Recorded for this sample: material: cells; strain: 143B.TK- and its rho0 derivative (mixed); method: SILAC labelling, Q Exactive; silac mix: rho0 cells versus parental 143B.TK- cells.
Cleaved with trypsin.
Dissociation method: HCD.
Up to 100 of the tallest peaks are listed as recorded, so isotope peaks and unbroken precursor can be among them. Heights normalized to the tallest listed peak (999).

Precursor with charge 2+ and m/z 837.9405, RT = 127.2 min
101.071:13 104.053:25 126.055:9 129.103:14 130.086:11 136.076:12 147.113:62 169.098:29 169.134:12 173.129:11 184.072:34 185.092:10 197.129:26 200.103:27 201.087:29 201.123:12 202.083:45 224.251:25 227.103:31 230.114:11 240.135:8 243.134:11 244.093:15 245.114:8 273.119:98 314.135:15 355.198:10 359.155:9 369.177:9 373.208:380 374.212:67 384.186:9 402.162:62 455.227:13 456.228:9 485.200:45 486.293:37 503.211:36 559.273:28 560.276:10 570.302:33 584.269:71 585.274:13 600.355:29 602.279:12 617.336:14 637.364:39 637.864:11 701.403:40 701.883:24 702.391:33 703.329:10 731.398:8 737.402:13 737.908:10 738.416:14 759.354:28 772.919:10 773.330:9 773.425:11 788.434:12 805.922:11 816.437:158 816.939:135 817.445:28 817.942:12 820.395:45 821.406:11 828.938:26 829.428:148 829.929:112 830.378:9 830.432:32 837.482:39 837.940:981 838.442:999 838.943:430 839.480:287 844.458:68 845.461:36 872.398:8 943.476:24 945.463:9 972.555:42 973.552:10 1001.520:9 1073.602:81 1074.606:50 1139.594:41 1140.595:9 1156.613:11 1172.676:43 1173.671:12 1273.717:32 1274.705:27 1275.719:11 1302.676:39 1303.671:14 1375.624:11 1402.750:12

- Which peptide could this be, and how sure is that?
  [Carbamyl]-SAAETVTKGGIMLPEK, probability 0.99

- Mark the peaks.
  838.442 -> precursor++ isotope, 837.940 -> precursor++, 838.943 -> precursor++ 2nd isotope, 373.208 -> y(3), 829.428 -> precursor-NH3++, 829.929 -> precursor-NH3++ isotope, 273.119 -> b(3), 1073.602 -> y(10), 584.269 -> b(6)-H2O, 844.458 -> y(8), 374.212 -> y(3) isotope, 147.113 -> y(1), 402.162 -> b(4), 1074.606 -> y(10) isotope, 202.083 -> b(2), 485.200 -> b(5)-H2O, 1172.676 -> y(11), 972.555 -> y(9), 1302.676 -> b(13), 637.364 -> y(12)++, 486.293 -> y(4), 845.461 -> y(8) isotope, 503.211 -> b(5), 184.072 -> b(2)-H2O, 702.391 -> y(13)++ isotope, 830.432 -> precursor-NH3++ 2nd isotope, 1273.717 -> y(12), 227.103 -> PE internal, 201.087 -> AE internal, 828.938 -> precursor-H2O++, 104.053 -> imm. M, 701.883 -> y(13)++, 617.336 -> y(5), 129.103 -> y(1)-H2O, 1303.671 -> b(13) isotope, 738.416 -> y(14)++ 2nd isotope, 737.402 -> y(14)++, 585.274 -> b(6)-H2O isotope, 602.279 -> b(6), 1173.671 -> y(11) isotope, 201.123 -> TV internal, 1402.750 -> y(13), 637.864 -> y(12)++ isotope, 173.129 -> TV-CO internal, 130.086 -> y(1)-NH3, 773.425 -> y(15)++ isotope, 355.198 -> y(3)-H2O, 703.329 -> b(7), 973.552 -> y(9) isotope, 737.908 -> y(14)++ isotope, 772.919 -> y(15)++, 945.463 -> b(10)